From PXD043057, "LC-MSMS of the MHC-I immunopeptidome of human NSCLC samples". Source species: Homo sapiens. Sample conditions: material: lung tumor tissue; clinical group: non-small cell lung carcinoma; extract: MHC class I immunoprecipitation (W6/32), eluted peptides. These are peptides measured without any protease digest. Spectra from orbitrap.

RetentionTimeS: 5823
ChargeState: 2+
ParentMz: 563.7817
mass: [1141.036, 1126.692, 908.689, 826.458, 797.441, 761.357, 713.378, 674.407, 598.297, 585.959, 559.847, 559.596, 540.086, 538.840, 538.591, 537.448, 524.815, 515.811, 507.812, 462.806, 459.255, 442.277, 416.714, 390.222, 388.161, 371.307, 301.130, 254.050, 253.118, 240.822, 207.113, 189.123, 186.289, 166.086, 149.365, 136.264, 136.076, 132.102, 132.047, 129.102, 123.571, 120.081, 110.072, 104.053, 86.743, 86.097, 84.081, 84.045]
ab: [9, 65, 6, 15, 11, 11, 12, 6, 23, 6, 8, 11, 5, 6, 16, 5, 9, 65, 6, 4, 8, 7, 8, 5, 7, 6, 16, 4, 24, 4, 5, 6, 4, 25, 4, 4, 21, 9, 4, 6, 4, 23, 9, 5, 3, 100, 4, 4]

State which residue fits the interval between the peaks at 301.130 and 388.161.
A gap of 87.031 fits serine (S), residue mass 87.032.

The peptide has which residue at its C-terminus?
Phenylalanine, F.

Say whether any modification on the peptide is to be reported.
No, none.

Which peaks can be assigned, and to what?
166.086 y1, 253.118 y2, 301.130 b2, 388.161 b3, 598.297 b5, 761.357 b6, 86.097 L/I immonium, 110.072 H immonium, 120.081 F immonium, 136.076 Y immonium

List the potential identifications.
HYSPIYLSF
Match probability: 99%
Close rivals: none in contention

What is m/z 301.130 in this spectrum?
The ion observed at m/z 301.130 is b2. It represents the first 2 residues (HY), charge 1+.

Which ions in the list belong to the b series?
b2, b3, b5 and b6.

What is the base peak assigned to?
That's L/I immonium at m/z 86.097, in other words the immonium ion of leucine or isoleucine.